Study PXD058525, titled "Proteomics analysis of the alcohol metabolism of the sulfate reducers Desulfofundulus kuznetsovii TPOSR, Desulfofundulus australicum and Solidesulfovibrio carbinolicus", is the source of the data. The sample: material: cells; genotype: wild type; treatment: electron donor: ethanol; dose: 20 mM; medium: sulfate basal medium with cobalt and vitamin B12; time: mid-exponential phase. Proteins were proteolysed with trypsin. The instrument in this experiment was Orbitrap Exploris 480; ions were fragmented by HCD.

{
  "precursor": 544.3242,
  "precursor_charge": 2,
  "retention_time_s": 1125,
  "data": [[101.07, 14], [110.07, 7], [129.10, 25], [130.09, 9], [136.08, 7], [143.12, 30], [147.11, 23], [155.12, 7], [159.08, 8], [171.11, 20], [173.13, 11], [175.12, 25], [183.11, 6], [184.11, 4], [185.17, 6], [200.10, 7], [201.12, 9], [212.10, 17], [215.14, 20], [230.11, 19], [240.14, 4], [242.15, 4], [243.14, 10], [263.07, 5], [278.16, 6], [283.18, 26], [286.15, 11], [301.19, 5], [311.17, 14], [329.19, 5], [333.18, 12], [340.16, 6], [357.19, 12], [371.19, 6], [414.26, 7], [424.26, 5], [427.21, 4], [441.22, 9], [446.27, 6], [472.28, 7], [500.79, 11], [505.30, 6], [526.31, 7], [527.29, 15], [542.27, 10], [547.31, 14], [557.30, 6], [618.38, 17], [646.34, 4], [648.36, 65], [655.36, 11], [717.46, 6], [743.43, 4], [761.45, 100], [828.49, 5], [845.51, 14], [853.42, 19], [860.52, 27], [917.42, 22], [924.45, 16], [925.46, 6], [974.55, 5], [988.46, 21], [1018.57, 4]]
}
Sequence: LEQVLTSAVK
Confidence: probable, 90%
Not ruled out: none
Elemental formula: C48H86N12O16
Calculated mass: 1086.6285 Da
Error: +4.9 ppm
Share of listed intensity explained: 20%
Cleavages seen: 6 of 9
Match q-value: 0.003
Precursor neutral mass: 1086.634 Da
Order taken from the database: T6-V9
Interpreted peaks: 147.11 -> y1, 505.30 -> y5, 618.38 -> y6, 717.46 -> y7, 845.51 -> y8, 974.55 -> y9, 243.14 -> b2, 371.19 -> b3, 129.10 -> y1-H2O, 130.09 -> y1-NH3, 828.49 -> y8-NH3, 414.26 -> y8-H2O 2+, 215.14 -> a2, 101.07 -> imm. Q
Likely co-fragmented peptide: AGTVITTLGEK, 2+, precursor 545.31. Ions: 230.11 -> b3, 329.19 -> b4, 333.18 -> y3, 547.31 -> y5, 648.36 -> y6, 761.45 -> y7, 860.52 -> y8